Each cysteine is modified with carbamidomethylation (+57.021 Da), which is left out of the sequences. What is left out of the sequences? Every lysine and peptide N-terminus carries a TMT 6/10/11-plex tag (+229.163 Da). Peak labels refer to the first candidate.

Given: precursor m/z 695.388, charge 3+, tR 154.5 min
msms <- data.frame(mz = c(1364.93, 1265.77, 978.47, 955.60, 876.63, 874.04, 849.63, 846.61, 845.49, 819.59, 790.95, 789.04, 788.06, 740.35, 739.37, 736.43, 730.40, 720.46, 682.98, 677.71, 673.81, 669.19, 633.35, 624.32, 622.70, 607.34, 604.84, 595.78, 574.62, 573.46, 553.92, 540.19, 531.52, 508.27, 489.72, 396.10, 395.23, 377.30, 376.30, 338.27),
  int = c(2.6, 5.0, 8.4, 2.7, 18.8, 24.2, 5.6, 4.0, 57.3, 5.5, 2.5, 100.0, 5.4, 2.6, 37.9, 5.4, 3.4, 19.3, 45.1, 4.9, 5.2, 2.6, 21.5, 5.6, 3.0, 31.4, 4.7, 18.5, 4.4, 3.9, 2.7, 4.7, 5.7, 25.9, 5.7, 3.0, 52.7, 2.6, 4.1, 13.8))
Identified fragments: y2 +YR (338.27); y3 +G (395.23); y4 +L (508.27); y5 +V (607.34); y6 +L (720.46); y7 +V (819.59); y8 +G (876.63); y10++ +TE (553.92); b3 +TLE (573.46); b4 +Y (736.43); b5 +L (849.63); b6 +E (978.47); b8++ +TE (604.84); b9 +G (1265.77); b9++ (633.35); b10 +V (1364.93); b10++ (682.98); b11++ +L (739.37); b12++ +V (789.04); b13++ +L (845.49); b14++ +G (874.04); b15++ +Y (955.60); b8-H2O++ (595.78); b9-H2O++ (624.32); b10-H2O++ (673.81); b11-H2O++ (730.40); y3 M+1 (396.10)
Match: TLEYLETEGVLVLGYR, probability 99%
Modified residues: only the fixed ones | Molecular formula: C93[13C]4H155N20[15N]O29 | Calculated monoisotopic mass: 2083.1404 Da | Species: Paratrimastix pyriformis | Observed mass: 2083.142 Da | Residues the ladder does not order: T1-E3, T7-E8

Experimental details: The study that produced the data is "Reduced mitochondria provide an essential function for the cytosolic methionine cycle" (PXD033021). The sample originates from Paratrimastix pyriformis. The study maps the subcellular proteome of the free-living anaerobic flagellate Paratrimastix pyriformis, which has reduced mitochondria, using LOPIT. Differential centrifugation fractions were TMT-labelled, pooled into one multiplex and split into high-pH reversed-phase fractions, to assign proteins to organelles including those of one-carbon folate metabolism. Experimental condition: material: cells; tmt channels: differential centrifugation subcellular fractions (LOPIT). Proteolysis: trypsin. The mass spectrometer used was Orbitrap Fusion, with CID as the fragmentation method. Fragments were measured at unit resolution, so match them within 0.5 m/z.